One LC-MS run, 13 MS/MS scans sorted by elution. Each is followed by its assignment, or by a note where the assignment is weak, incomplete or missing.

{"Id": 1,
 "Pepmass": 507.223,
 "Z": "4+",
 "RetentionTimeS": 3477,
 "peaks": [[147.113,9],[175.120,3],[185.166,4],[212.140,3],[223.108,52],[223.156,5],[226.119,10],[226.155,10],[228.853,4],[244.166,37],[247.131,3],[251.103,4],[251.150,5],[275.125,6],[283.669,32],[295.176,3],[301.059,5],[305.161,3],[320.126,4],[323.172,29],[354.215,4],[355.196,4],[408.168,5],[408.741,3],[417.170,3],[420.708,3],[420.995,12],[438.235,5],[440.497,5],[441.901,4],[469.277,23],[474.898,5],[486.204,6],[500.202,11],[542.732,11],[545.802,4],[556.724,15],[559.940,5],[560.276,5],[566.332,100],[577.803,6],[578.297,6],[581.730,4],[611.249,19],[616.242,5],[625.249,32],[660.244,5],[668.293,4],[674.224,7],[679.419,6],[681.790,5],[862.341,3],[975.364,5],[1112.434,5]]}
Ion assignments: y(1)+ at 147.113, y(2)+ at 244.166, y(4)+ at 469.277, y(5)+ at 566.332, y(5)++ at 283.669, y(6)+ at 679.419, y(7)++ at 408.741, y(9)++ at 545.802, b(2)+ at 251.103, y(2)-H2O+ at 226.155, y(3)-H2O+ at 354.215, y(3)-NH3+ at 355.196, b(3)-H3PO4+ at 320.126, b(8)-H3PO4+ at 975.364, b(9)-H3PO4+ at 1112.434, b(9)-H3PO4++ at 556.724, b(10)-H3PO4++ at 625.249, b(11)-H3PO4++ at 681.790, a(2)+ at 223.108, int HL-CO at 223.156, int PQ at 226.119, int HH-CO at 247.131, int HL at 251.150, int HH at 275.125, int PPQ at 323.172
Likeliest peptide: SYS[+79.9663]HEHDHHHLPPQPK
Chance of being right: 80%
Other possibilities: S[+79.9663]YSHEHDHHHLPPQPK (prob. 20%)

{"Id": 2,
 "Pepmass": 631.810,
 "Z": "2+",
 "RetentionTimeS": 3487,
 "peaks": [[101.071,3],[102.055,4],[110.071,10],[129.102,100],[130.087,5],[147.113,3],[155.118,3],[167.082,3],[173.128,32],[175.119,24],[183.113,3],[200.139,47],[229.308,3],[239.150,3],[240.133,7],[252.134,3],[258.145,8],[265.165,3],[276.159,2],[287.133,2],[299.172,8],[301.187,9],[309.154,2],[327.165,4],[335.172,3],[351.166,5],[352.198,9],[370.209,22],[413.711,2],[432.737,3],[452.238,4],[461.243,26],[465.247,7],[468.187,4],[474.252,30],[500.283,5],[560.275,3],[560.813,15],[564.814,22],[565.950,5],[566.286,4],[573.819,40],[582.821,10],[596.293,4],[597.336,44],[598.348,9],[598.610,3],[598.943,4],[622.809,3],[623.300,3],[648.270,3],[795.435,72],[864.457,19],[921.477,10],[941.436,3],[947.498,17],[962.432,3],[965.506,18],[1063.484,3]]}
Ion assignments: y(1)+ at 175.119, y(4)+ at 500.283, y(5)+ at 597.336, y(5)++ at 299.172, y(7)+ at 795.435, y(8)+ at 962.432, y(9)+ at 1063.484, y(10)++ at 596.293, b(2)+ at 200.139, b(3)+ at 301.187, b(4)+ at 468.187, y(2)-NH3+ at 287.133, y(8)-H3PO4+ at 864.457, y(8)-H3PO4++ at 432.737, y(9)-H3PO4+ at 965.506, b(2)-NH3+ at 183.113, b(4)-H3PO4+ at 370.209, b(6)-H2O+ at 648.270, precursor-H3PO4++ at 582.821, precursor-H2O++ at 622.809, precursor-NH3++ at 623.300, imm. E at 102.055
Likeliest peptide: AKTS[+79.9663]PTPPVER
Chance of being right: 99%

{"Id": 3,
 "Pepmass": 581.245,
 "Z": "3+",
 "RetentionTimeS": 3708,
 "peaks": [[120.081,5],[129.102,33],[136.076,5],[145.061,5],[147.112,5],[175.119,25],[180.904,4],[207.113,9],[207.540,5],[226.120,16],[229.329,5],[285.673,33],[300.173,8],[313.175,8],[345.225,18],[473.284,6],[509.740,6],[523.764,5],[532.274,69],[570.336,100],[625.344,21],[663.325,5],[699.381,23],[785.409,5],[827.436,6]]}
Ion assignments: y(1)+ at 175.119, y(3)+ at 345.225, y(4)+ at 473.284, y(5)+ at 570.336, y(5)++ at 285.673, y(6)+ at 699.381, y(7)+ at 827.436, int GS at 145.061, int PQ at 226.120
Likeliest peptide: MGKS[+79.9663]GDDGSQEPQGIR
Chance of being right: 55%
Other possibilities: MGKSGDDGS[+79.9663]QEPQGIR (prob. 35%)

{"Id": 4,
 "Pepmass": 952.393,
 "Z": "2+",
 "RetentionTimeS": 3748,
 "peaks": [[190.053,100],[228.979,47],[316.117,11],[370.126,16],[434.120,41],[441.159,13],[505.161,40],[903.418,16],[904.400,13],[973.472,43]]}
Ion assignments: b(1)+ at 190.053, b(3)+ at 434.120, b(4)+ at 505.161, y(9)-H3PO4+ at 973.472, b(3)-CH4SO+ at 370.126, b(4)-CH4SO+ at 441.159, precursor-H3PO4++ at 903.418, int EDA at 316.117
Likeliest peptide: [+42.0106]-M[+15.9949]EDASQLSNS[+79.9663]QNDKAK
Chance of being right: 65%
Other possibilities: [+42.0106]-M[+15.9949]EDASQLS[+79.9663]NSQNDKAK (prob. 25%)

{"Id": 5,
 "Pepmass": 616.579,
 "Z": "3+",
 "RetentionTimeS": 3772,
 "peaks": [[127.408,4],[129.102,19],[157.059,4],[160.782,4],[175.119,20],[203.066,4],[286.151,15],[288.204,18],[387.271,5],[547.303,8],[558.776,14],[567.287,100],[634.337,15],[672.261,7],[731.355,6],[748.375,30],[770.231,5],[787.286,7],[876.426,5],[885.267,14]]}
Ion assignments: y(1)+ at 175.119, y(2)+ at 288.204, y(3)+ at 387.271, y(4)+ at 547.303, y(5)+ at 634.337, y(6)+ at 748.375, y(7)+ at 876.426, b(2)+ at 286.151, b(6)+ at 770.231, b(7)+ at 885.267, y(6)-NH3+ at 731.355, b(6)-H3PO4+ at 672.261, b(7)-H3PO4+ at 787.286, int DS at 203.066
Likeliest peptide: RES[+79.9663]DSDDSQNSC[+57.0215]VLR
Chance of being right: 70%
Other possibilities: RESDS[+79.9663]DDSQNSC[+57.0215]VLR (prob. 30%)

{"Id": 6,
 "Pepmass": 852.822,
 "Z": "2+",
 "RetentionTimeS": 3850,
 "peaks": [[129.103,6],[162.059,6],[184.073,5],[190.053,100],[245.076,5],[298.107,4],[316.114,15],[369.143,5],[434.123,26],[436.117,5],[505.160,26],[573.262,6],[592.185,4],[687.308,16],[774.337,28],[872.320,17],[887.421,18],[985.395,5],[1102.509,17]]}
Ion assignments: y(7)+ at 872.320, y(8)+ at 985.395, b(1)+ at 190.053, b(3)+ at 434.123, b(4)+ at 505.160, b(5)+ at 592.185, y(1)-H2O+ at 129.103, y(5)-H3PO4+ at 573.262, y(6)-H3PO4+ at 687.308, y(7)-H3PO4+ at 774.337, y(8)-H3PO4+ at 887.421, y(10)-H3PO4+ at 1102.509, a(1)+ at 162.059, int ED at 245.076, int EDA at 316.114
Likeliest peptide: [+42.0106]-M[+15.9949]EDASQLSNS[+79.9663]QNDK
Chance of being right: 95%

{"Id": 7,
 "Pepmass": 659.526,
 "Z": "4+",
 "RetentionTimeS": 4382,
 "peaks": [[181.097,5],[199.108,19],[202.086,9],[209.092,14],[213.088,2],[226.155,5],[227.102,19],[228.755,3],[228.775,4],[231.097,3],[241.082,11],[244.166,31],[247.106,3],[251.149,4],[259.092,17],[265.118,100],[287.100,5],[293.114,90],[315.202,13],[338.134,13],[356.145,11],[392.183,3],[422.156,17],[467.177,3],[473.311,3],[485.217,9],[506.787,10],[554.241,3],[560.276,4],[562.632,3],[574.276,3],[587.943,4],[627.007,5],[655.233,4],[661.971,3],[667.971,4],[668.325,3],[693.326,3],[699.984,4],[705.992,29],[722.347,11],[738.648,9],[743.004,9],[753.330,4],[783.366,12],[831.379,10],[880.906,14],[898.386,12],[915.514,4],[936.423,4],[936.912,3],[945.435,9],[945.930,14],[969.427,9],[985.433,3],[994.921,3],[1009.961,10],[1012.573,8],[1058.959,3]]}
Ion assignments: y(2)+ at 244.166, y(3)+ at 315.202, y(7)+ at 783.366, y(7)++ at 392.183, y(8)+ at 898.386, y(9)+ at 969.427, y(9)++ at 485.217, y(20)+++ at 738.648, y(20)++++ at 554.241, b(2)+ at 293.114, b(3)+ at 422.156, y(2)-H2O+ at 226.155, y(15)-H3PO4++ at 753.330, y(16)-H3PO4++ at 831.379, y(17)-H3PO4++ at 880.906, y(18)-H3PO4++ at 945.435, y(19)-H3PO4++ at 1009.961, a(2)+ at 265.118, int EP-CO at 199.108, int EP-H2O at 209.092, int EP at 227.102, int EE-CO at 231.097, int EE-H2O at 241.082, int EE at 259.092, int EEP-H2O at 338.134, int EEP at 356.145, y(18)-H3PO4++ M+1 at 945.930
Likeliest peptide: YEEPEEVRPPS[+79.9663]GSEADDESHAPK
Chance of being right: 55%
Other possibilities: YEEPEEVRPPSGS[+79.9663]EADDESHAPK (prob. 45%)

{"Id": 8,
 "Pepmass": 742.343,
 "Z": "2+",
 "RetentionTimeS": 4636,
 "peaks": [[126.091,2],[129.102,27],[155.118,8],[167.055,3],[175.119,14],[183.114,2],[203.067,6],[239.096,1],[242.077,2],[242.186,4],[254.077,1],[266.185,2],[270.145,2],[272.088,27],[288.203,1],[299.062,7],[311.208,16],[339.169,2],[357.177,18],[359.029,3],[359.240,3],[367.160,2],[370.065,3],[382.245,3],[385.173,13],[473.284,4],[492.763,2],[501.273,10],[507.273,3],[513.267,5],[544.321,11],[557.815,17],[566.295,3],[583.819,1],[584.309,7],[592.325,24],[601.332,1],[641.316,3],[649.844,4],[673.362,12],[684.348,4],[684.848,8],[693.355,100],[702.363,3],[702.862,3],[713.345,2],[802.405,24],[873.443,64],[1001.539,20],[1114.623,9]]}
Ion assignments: y(1)+ at 175.119, y(2)+ at 288.203, y(3)+ at 359.240, y(4)+ at 473.284, y(5)+ at 544.321, y(6)+ at 673.362, y(7)+ at 802.405, y(8)+ at 873.443, y(9)+ at 1001.539, y(9)++ at 501.273, y(10)+ at 1114.623, y(10)++ at 557.815, y(11)++ at 641.316, b(2)+ at 203.067, b(3)+ at 370.065, y(9)-NH3++ at 492.763, y(11)-H3PO4++ at 592.325, y(12)-H3PO4++ at 649.844, b(3)-H3PO4+ at 272.088, b(4)-H3PO4+ at 385.173, b(5)-H3PO4+ at 513.267, b(6)-H3PO4+ at 584.309, b(7)-H3PO4+ at 713.345, b(7)-H3PO4++ at 357.177, precursor-H3PO4++ at 693.355, int LK at 242.186
Likeliest peptide: SDS[+79.9663]LKAEEANALR
Chance of being right: 99%

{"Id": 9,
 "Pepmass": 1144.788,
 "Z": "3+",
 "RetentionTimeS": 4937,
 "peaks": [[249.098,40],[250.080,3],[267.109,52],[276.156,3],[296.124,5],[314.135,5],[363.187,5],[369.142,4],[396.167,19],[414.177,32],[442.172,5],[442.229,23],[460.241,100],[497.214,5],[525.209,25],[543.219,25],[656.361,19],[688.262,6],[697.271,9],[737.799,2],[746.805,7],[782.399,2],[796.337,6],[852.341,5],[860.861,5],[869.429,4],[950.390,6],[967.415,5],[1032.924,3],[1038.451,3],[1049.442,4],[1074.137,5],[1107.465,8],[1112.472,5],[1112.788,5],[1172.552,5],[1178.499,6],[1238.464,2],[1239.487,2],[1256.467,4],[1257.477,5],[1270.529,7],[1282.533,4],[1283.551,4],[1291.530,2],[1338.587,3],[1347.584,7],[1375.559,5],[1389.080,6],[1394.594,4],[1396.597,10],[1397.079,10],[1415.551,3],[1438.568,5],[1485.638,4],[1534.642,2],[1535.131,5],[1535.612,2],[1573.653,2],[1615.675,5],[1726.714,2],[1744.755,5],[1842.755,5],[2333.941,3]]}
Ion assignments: y(2)+ at 276.156, y(3)+ at 363.187, y(4)+ at 460.241, y(6)+ at 656.361, y(9)+ at 967.415, y(10)+ at 1038.451, b(2)+ at 267.109, b(3)+ at 414.177, b(4)+ at 543.219, b(10)+ at 1256.467, b(11)++ at 697.271, b(12)++ at 746.805, b(13)++ at 796.337, b(14)++ at 860.861, b(17)++ at 1032.924, y(4)-H2O+ at 442.229, y(8)-H3PO4+ at 782.399, y(9)-H3PO4+ at 869.429, y(9)-NH3+ at 950.390, y(11)-H3PO4+ at 1107.465, y(12)-H3PO4+ at 1270.529, y(25)-H3PO4++ at 1396.597, y(27)-H3PO4++ at 1534.642, b(2)-H2O+ at 249.098, b(3)-H2O+ at 396.167, b(4)-H2O+ at 525.209, b(10)-H2O+ at 1238.464, b(11)-H2O++ at 688.262, b(12)-H2O++ at 737.799, b(13)-H2O+ at 1573.653, b(14)-NH3++ at 852.341, int PSE-H2O at 296.124, int PSE at 314.135, b(10)+ M+1 at 1257.477, y(27)-H3PO4++ M+1 at 1535.131
Likeliest peptide: EHFEPEDDQEHVVESQEYS[+79.9663]ASGS[+79.9663]PVPSEK
Chance of being right: 80%
Other possibilities: EHFEPEDDQEHVVESQEY[+79.9663]SASGS[+79.9663]PVPSEK (prob. 10%); EHFEPEDDQEHVVESQEYS[+79.9663]AS[+79.9663]GSPVPSEK (prob. 5%)

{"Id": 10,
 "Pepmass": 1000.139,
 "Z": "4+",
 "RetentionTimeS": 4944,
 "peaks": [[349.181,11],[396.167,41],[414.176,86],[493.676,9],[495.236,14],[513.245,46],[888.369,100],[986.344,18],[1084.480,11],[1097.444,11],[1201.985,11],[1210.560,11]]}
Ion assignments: y(3)+ at 349.181, y(8)+ at 986.344, y(8)++ at 493.676, b(3)+ at 414.176, b(4)+ at 513.245, y(8)-H3PO4+ at 888.369, y(10)-H3PO4+ at 1084.480, b(3)-H2O+ at 396.167, b(4)-H2O+ at 495.236
Likeliest peptide: EHFVPDDEIDSEHM[+15.9949]NESDKYASGS[+79.9663]PVPS[+79.9663]EEDSSR
Chance of being right: 30%
Other possibilities: EHFVPDDEIDSEHM[+15.9949]NESDKYAS[+79.9663]GSPVPS[+79.9663]EEDSSR (prob. 5%); EHFVPDDEIDSEHM[+15.9949]NESDKYASGS[+79.9663]PVPSEEDS[+79.9663]SR (prob. 5%); EHFVPDDEIDSEHM[+15.9949]NESDKYASGS[+79.9663]PVPSEEDSS[+79.9663]R (prob. 5%)

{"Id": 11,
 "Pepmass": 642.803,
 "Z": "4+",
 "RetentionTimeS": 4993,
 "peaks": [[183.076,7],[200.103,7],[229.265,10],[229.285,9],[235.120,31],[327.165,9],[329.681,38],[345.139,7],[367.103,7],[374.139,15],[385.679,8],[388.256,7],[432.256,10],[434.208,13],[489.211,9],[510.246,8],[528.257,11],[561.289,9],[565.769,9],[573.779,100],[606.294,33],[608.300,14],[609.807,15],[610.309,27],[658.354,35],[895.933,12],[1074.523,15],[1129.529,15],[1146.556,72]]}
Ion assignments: y(3)+ at 432.256, y(4)+ at 561.289, y(5)+ at 658.354, y(5)++ at 329.681, y(9)+ at 1146.556, y(9)++ at 573.779, y(9)-NH3+ at 1129.529, y(15)-H2O++ at 895.933, b(4)-H3PO4+ at 327.165, b(11)-H3PO4+ at 1074.523, b(12)-H3PO4++ at 606.294, int PH at 235.120, int PYNN at 489.211
Likeliest peptide: GVST[+79.9663]PHTPSEVHIPYNNPEKER
Chance of being right: 35%
Other possibilities: GVSTPHT[+79.9663]PSEVHIPYNNPEKER (prob. 25%); GVS[+79.9663]TPHTPSEVHIPYNNPEKER (prob. 15%); GVSTPHTPS[+79.9663]EVHIPYNNPEKER (prob. 10%)

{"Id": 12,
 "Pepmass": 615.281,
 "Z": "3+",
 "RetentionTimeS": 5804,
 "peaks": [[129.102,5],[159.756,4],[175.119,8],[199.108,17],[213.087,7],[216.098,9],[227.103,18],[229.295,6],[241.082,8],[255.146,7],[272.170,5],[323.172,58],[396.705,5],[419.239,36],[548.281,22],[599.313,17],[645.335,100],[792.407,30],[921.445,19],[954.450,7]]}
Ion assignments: y(1)+ at 175.119, y(2)+ at 272.170, y(3)+ at 419.239, y(4)+ at 548.281, y(5)+ at 645.335, y(5)++ at 323.172, y(6)+ at 792.407, y(6)++ at 396.705, y(7)+ at 921.445, b(2)+ at 216.098, y(2)-NH3+ at 255.146, b(6)-H3PO4+ at 599.313, b(9)-H3PO4+ at 954.450, int PE-CO at 199.108, int PE at 227.103
Likeliest peptide: TNKTAT[+79.9663]PEEFPEFPR
Chance of being right: 80%
Other possibilities: TNKT[+79.9663]ATPEEFPEFPR (prob. 15%)

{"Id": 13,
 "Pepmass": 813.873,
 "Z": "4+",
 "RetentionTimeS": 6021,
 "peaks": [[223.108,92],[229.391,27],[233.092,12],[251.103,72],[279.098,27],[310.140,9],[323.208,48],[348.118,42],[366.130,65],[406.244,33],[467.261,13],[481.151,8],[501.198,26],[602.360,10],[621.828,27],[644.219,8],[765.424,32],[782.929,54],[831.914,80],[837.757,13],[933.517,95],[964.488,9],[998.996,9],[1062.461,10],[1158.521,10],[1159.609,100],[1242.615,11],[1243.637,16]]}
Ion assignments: y(5)+ at 602.360, y(6)+ at 765.424, y(8)+ at 933.517, y(8)++ at 467.261, y(10)+ at 1159.609, y(14)++ at 831.914, b(2)+ at 251.103, b(3)+ at 366.130, b(5)+ at 644.219, y(11)-H3PO4++ at 621.828, y(14)-H3PO4++ at 782.929, y(18)-H3PO4++ at 998.996, b(2)-H2O+ at 233.092, b(3)-H2O+ at 348.118, a(2)+ at 223.108, int DY at 279.098, int PPK at 323.208
Likeliest peptide: YSDYDGTSRLPS[+79.9663]PAPPKT[+79.9663]PEPAYTVLNR
Chance of being right: 80%
Other possibilities: YSDYDGTS[+79.9663]RLPSPAPPKT[+79.9663]PEPAYTVLNR (prob. 5%)

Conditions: Sample: Caenorhabditis elegans. The study asks how C. elegans encodes a learned salt concentration, and seeks neuronal targets of the kinase PKC-1. Neuron-specific proteins were biotinylated by pan-neuronal TurboID and enriched with streptavidin. Total and phosphopeptide profiles were then compared between pkc-1 loss-of-function mutants and worms expressing gain-of-function pkc-1 pan-neuronally, in triplicate. Young adult worms sonicated in PTS buffer; biotinylated proteins enriched on streptavidin agarose; reduced, alkylated, trypsin digested, detergent removed, C18 desalted. Experimental condition: material: whole animals, neuronal proteins labelled by TurboID; genotype: pan-neuronal pkc-1(A160E) gain of function; pan-neuronal TurboID; time: young adult; extract: streptavidin-enriched proteins, phosphopeptides. Protein digestion was performed with trypsin. Acquired on Q Exactive HF with HCD.